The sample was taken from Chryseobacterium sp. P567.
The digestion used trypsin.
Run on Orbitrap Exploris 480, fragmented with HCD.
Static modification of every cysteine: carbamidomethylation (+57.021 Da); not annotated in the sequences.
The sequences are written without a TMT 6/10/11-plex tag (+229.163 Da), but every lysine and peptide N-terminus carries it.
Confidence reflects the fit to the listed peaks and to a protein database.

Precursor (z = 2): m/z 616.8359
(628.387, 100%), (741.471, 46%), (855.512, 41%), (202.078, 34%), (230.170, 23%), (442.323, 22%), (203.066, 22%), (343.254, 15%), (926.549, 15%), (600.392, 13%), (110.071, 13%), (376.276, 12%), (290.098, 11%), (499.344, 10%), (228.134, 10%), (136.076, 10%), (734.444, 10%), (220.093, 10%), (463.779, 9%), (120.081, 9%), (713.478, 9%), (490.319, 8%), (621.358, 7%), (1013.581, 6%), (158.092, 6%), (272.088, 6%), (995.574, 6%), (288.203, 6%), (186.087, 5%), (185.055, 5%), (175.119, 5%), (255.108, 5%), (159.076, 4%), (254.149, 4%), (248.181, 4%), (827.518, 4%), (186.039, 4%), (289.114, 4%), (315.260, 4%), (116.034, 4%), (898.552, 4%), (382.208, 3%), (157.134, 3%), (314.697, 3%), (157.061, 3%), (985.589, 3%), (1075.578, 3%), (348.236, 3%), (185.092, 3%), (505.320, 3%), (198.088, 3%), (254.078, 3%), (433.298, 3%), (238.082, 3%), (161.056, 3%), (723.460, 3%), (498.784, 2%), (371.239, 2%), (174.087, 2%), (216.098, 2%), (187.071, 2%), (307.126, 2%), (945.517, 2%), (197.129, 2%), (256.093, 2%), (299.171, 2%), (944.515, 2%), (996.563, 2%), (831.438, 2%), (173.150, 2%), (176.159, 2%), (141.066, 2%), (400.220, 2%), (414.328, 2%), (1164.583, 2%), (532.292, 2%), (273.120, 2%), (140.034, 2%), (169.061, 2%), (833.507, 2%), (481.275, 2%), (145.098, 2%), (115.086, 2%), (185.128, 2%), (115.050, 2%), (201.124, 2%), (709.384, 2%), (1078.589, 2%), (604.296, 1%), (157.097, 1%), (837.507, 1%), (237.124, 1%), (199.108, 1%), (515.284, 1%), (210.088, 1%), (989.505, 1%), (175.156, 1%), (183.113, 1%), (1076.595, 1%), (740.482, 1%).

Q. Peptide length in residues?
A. Residues: 10.

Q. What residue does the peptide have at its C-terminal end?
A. The residue is serine (S).

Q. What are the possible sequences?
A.
1. LVGEINASNS (very high, 99%)

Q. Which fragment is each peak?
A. {"141.07": "AS-H2O internal", "157.10": "VG internal", "158.09": "NA-CO internal", "159.08": "AS internal", "169.06": "GE-H2O internal", "186.09": "NA internal", "187.07": "GE internal", "203.07": "y(2)-NH3", "220.09": "y(2)", "228.13": "IN internal", "230.17": "whole tag", "255.11": "NAS-H2O internal", "273.12": "NAS internal", "289.11": "y(3)-H2O", "290.10": "y(3)-NH3", "299.17": "INA internal", "307.13": "y(3)", "315.26": "a(1)", "343.25": "b(1)", "414.33": "a(2)", "442.32": "b(2)", "499.34": "b(3)", "600.39": "a(4)", "628.39": "b(4)", "713.48": "a(5)", "723.46": "b(5)-H2O", "741.47": "b(5)", "827.52": "a(6)", "837.51": "b(6)-H2O", "855.51": "b(6)", "898.55": "a(7)", "926.55": "b(7)", "985.59": "a(8)", "995.57": "b(8)-H2O", "996.56": "b(8)-NH3", "1013.58": "b(8)"}

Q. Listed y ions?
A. y2 and y3.

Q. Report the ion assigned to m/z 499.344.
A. The ion b(3) accounts for m/z 499.344: the first 3 residues (LVG), charge 1+.

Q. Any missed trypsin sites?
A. No.

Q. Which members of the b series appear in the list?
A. b1, b2, b3, b4, b5, b6, b7 and b8.